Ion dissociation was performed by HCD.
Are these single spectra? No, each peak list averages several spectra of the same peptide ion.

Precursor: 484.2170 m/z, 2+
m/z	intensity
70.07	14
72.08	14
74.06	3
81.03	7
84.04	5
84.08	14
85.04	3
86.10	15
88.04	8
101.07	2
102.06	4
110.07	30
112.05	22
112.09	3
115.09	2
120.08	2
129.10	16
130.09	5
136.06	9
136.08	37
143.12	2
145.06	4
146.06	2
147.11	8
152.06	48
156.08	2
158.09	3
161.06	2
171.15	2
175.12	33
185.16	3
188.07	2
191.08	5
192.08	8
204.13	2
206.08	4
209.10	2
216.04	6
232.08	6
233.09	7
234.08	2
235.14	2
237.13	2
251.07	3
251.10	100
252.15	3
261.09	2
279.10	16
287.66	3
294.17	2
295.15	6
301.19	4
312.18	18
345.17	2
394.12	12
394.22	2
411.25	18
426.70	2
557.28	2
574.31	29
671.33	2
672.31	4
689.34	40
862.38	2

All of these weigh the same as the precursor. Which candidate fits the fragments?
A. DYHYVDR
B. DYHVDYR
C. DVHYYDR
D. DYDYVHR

DYDYVHR, labeled D. How many b and y ions match? 5 for A, 5 for B, 2 for C and 10 for D.

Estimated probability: 99%
Identified fragments:
m/z 175.12: y1
m/z 312.18: y2
m/z 411.25: y3
m/z 574.31: y4
m/z 287.66: y4^2
m/z 689.34: y5
m/z 345.17: y5^2
m/z 426.70: y6^2
m/z 279.10: b2
m/z 394.12: b3
m/z 158.09: y1-NH3
m/z 294.17: y2-H2O
m/z 295.15: y2-NH3
m/z 394.22: y3-NH3
m/z 557.28: y4-NH3
m/z 671.33: y5-H2O
m/z 672.31: y5-NH3
m/z 261.09: b2-H2O
m/z 88.04: a1
m/z 251.10: a2
m/z 237.13: internal VH
m/z 72.08: Imm-V
m/z 110.07: Imm-H
m/z 112.09: Imm-R-NH3
m/z 136.08: Imm-Y